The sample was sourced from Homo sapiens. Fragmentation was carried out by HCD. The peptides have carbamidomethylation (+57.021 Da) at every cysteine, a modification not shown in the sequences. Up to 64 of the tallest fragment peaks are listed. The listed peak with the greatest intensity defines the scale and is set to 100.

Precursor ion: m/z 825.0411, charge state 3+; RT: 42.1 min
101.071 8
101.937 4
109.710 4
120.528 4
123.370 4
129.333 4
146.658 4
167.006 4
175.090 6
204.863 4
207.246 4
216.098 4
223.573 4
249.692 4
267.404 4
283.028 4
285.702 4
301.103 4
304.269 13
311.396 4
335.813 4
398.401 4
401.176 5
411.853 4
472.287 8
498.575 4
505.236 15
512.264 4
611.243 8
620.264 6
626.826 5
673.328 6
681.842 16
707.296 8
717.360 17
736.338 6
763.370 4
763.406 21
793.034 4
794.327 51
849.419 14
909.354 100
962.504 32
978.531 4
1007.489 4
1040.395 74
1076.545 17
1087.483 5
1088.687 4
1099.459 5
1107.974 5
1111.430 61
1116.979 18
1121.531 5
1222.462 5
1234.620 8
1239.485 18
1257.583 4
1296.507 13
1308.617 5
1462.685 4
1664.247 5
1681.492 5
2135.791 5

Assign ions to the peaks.
505.236	y4
620.264	y5 +D
707.296	y6 +S
794.327	y7 +S
909.354	y8 +D
1040.395	y9 +M
1111.430	y10 +A
1239.485	y11 +Q
1296.507	y12 +G
736.338	b8
849.419	b9 +L
962.504	b10 +I
1076.545	b11 +N
1234.620	b13 +TG
681.842	b14^2 +Q
717.360	b15^2 +A
1222.462	y11-17
611.243	y11-18^2
1107.974	y21-17^2
673.328	b14-17^2
101.071	a2
216.098	int NT
401.176	int NTGQ

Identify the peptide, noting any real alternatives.
AGINADGHLINTGQAMDSSDNSER (confident)

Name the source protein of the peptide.
Transcription factor Sp3 (SP3, Q02447), residues 288 to 311.

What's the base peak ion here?
m/z 909.354 is assigned as y8, that is, the last 8 residues (DSSDNSER), charge 1+.

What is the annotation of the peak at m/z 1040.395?
m/z 1040.395 is identified as y9, representing the last 9 residues (MDSSDNSER), charge 1+.

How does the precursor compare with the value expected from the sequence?
Since the calculated m/z is 825.0385, the error works out to +3.2 ppm.